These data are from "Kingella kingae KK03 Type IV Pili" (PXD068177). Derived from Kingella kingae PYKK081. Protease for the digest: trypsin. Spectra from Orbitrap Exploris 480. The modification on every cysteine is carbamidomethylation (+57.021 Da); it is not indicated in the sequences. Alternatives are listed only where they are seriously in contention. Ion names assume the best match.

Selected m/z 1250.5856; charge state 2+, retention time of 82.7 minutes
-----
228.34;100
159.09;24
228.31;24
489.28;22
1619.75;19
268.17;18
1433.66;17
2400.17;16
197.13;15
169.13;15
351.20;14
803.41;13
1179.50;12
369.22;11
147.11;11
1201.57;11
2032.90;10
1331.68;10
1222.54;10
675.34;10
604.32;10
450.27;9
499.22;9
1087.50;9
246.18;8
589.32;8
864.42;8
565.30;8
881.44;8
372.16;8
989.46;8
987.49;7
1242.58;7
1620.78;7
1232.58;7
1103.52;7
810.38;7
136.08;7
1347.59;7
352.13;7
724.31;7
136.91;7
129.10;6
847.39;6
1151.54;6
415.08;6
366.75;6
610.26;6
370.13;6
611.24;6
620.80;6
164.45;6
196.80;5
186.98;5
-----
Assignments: 147.11 y1; 246.18 y2; 489.28 y4; 604.32 y5; 675.34 y6; 803.41 y7; 989.46 y8; 1103.52 y9; 1433.66 y12; 1619.75 y13; 2032.90 y17; 197.13 b2; 268.17 b3; 369.22 b4; 881.44 b9; 129.10 y1-H2O; 351.20 b4-H2O; 450.27 b5-H2O; 565.30 b6-NH3; 864.42 b9-NH3; 169.13 a2; 159.09 immonium W
Possible peptides:
1. PVATVNNNAWSENNWQADGWVK (very strong)
Calculated monoisotopic mass: 2499.1567 Da | Precursor error: -0.0 ppm | Bonds covered: 14 of 21 | From protein: PilC1 (pilC1, B6SE66) | Species: Kingella kingae | Neutral mass: 2499.157 Da | Stretches of unproven order: P1-V2, N6-A9, S11-N13, G19-W20